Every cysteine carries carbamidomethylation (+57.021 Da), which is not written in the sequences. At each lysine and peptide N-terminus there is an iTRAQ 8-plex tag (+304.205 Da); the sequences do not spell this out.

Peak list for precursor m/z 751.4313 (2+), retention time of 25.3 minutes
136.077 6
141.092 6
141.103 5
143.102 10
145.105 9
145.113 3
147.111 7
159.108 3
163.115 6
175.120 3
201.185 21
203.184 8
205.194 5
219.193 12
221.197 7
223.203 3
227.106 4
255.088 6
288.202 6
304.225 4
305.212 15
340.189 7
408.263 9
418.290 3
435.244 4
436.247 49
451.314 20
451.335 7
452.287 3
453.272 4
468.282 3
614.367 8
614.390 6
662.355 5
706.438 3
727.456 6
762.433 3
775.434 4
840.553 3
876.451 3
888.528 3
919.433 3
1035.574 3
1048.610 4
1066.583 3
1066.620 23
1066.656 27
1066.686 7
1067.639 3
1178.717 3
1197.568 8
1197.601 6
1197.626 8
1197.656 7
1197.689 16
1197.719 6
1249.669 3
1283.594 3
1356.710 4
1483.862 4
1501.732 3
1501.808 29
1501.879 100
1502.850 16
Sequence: MPELLYK
P(correct): 90%
Could also be: none
Formula: C56[13C]14H116N14[15N]2O17S; Monoisotopic mass: 1500.8835 Da; Explained intensity: 28%; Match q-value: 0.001; Order not fixed by the main ion series: P2-E3
Fragment ions:
136.077,immonium Y
305.212,whole tag
340.189,internal PEL
408.263,a1
436.247,b1
451.314,y1
453.272,internal PELL
614.390,y2
662.355,b3
727.456,y3
775.434,b4
840.553,y4
888.528,b5
1066.656,y6

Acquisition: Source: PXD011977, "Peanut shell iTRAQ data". The origin of the sample is Arachis hypogaea. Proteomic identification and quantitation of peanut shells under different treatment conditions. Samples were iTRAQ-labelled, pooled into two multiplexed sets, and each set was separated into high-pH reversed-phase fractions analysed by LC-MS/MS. Experimental condition: run type: fraction series; material: shell; extract: high-pH reversed-phase peptide fraction; itraq channels: mixed treatment conditions. Enzyme used for proteolysis: trypsin. Data acquired on TripleTOF 5600.